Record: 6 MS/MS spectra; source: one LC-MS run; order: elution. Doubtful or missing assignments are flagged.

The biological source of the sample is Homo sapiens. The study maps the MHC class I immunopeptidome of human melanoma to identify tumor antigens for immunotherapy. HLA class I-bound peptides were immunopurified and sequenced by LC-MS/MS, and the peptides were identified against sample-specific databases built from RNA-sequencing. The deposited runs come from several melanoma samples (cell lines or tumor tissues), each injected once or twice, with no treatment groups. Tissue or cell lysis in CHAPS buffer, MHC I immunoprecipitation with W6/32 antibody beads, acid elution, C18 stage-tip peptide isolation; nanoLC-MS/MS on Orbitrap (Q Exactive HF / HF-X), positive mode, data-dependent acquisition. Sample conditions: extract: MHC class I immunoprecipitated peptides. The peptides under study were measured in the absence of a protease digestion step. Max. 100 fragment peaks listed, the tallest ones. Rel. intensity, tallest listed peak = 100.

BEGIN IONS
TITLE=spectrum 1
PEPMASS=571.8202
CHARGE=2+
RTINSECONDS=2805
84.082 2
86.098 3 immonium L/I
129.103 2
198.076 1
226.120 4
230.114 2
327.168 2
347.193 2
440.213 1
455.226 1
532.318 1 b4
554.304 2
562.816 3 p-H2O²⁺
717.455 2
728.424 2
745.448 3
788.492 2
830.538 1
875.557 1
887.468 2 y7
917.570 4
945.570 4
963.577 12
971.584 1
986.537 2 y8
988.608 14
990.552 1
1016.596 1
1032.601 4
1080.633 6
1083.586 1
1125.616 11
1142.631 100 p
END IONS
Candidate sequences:
  RVYLLNEHV - 50%
Measured neutral mass: 1141.626 Da

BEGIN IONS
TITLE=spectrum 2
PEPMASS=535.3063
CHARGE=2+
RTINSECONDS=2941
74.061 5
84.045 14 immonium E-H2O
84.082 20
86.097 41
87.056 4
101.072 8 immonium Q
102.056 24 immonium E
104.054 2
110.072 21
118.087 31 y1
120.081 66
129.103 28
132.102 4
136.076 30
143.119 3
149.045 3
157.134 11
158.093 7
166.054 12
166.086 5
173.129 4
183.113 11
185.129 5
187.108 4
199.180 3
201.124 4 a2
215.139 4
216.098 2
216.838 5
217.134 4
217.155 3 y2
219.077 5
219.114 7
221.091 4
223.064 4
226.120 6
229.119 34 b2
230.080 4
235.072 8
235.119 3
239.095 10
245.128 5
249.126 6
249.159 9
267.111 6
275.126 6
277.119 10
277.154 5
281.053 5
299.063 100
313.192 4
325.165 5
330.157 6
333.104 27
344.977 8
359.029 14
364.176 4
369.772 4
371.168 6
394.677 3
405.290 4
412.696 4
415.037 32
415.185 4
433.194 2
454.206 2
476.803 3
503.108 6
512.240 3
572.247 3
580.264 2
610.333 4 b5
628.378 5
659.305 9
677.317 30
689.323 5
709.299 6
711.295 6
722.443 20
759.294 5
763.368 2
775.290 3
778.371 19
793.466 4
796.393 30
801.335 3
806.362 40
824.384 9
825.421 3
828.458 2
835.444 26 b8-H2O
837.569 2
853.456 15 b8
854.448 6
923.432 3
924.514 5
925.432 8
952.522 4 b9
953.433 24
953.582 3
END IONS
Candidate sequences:
  VERPQVGSVV - 40%
Measured neutral mass: 1068.598 Da

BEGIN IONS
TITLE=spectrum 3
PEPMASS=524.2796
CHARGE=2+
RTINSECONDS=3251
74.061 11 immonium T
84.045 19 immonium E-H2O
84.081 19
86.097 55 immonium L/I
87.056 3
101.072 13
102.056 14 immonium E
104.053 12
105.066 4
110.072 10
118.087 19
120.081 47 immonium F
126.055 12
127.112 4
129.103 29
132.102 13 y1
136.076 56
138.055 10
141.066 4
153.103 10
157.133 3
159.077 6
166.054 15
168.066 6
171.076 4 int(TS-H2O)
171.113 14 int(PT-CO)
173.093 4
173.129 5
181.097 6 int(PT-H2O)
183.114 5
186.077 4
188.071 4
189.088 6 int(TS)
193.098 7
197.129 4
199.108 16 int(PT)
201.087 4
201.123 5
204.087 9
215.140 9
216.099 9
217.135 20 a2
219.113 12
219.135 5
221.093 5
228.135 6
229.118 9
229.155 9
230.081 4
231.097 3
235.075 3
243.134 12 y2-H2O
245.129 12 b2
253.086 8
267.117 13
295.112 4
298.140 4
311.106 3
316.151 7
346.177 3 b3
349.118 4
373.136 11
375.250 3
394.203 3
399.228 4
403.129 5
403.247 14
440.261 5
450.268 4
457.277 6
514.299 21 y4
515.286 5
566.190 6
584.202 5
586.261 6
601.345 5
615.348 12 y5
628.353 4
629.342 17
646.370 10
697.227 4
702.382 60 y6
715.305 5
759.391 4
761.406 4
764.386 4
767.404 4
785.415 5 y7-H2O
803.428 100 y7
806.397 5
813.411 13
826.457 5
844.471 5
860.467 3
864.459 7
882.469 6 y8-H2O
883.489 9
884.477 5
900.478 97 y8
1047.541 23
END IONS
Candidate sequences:
  FPTSTPREL - 99%
Molecular formula: C47H74N12O15
Measured neutral mass: 1046.545 Da

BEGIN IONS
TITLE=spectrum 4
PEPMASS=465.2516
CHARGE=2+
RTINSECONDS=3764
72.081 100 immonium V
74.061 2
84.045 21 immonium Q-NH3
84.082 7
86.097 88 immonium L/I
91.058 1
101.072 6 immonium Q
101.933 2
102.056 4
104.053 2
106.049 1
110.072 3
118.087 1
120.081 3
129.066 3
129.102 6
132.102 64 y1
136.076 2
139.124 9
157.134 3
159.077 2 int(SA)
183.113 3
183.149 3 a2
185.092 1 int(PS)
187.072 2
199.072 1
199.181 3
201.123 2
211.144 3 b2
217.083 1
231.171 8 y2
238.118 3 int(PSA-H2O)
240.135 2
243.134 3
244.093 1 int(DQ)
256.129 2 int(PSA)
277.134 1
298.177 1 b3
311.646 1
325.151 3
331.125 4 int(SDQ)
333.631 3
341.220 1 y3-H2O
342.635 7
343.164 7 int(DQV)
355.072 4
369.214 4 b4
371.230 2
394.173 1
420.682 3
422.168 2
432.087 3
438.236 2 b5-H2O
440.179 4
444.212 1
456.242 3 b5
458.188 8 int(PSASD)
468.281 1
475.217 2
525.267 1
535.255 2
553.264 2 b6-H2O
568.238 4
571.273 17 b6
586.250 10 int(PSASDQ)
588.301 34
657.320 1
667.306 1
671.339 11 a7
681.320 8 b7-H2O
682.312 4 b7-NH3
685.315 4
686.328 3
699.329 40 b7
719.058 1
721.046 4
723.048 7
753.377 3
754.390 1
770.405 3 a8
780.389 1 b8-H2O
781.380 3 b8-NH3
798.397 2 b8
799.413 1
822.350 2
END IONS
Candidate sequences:
  LPSASDQVL - 95%
Molecular formula: C40H68N10O15
Measured neutral mass: 928.489 Da

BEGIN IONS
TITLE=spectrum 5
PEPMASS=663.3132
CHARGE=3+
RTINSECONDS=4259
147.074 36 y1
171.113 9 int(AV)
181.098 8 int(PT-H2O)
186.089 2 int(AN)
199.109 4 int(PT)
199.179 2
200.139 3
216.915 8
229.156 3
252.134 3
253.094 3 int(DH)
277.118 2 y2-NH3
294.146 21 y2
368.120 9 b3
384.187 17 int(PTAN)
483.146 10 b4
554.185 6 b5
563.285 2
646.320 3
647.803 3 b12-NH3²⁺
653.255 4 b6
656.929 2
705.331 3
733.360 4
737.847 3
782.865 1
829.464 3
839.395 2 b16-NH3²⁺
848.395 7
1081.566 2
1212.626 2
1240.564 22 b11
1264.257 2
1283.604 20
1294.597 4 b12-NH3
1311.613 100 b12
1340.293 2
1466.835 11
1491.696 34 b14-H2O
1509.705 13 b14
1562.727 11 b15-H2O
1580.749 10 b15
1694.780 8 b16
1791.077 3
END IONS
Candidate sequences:
  DDHDAVLRFNGAPTANFQ - 98%
Molecular formula: C86H126N26O29
Measured neutral mass: 1986.918 Da

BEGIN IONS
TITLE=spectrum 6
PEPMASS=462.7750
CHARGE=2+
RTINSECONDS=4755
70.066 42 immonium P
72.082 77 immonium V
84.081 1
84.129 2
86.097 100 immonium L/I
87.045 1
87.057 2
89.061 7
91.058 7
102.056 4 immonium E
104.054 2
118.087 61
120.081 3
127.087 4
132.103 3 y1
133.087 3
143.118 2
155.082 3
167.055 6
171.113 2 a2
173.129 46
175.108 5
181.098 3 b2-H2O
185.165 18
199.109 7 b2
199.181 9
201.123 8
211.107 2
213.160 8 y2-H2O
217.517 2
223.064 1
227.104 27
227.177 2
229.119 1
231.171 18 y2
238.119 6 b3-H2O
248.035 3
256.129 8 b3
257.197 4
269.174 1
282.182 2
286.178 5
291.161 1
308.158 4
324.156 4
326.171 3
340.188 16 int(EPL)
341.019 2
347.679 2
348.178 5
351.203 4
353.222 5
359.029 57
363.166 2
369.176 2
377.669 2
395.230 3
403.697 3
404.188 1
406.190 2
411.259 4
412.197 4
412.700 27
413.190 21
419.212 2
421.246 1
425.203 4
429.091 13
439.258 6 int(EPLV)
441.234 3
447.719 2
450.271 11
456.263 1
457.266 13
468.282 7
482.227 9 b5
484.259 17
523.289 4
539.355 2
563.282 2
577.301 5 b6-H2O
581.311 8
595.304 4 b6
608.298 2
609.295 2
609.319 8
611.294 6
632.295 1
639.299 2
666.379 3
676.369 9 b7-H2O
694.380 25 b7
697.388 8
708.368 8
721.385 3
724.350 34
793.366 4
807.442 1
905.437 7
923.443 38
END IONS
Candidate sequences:
  TPGEPLVVL - 90%
Molecular formula: C43H73N9O13
Measured neutral mass: 923.535 Da